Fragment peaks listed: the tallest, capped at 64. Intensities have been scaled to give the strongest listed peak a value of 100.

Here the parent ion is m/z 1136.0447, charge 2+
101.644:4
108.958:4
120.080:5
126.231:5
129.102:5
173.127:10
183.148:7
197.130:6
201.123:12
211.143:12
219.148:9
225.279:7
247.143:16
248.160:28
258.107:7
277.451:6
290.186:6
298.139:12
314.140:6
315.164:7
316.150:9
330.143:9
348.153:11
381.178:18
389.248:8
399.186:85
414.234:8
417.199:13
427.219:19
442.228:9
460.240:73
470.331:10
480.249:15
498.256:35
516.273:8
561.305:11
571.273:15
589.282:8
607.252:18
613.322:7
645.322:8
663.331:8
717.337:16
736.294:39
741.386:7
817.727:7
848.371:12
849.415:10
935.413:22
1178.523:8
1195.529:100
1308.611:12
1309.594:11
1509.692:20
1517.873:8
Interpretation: DSITVFVSNLPYSMQEPDTK
Conf.: very high
Modified residues: none
Formula: C100H155N23O35S
Calculated mass: 2270.0777 Da
Bond coverage: 11 of 19
Observed mass: 2270.075 Da
Order taken from the database: D1-I3, V5-F6, S8-N9, P11-Y12, S13-M14, P17-D18, T19-K20
What each peak is: F immonium 120.080; y1-H2O 129.102; internal SI-CO 173.127; internal LP-CO 183.148; internal SI 201.123; internal LP 211.143; internal VF-CO 219.148; internal VF 247.143; y2 248.160; internal QE 258.107; b3-H2O 298.139; internal SNL 315.164; b3 316.150; internal PYS-H2O 330.143; internal PYS 348.153; b4-H2O 399.186; internal VSNL 414.234; b4 417.199; y4-H2O 442.228; y4 460.240; b5-H2O 498.256; y5-H2O 571.273; y5 589.282; internal PYSMQ 607.252; b6-H2O 645.322; b6 663.331; y6 717.337; internal PYSMQE 736.294; y8 935.413; y10 1195.529; y11 1308.611; y13 1509.692

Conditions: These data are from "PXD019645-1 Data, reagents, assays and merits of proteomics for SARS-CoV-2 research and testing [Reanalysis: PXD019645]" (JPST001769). The data also served to build spectral libraries for DIA and PRM assays of SARS-CoV-2 proteins. Proteins were subjected to digestion with trypsin. Acquisition instrument: Orbitrap Fusion Lumos.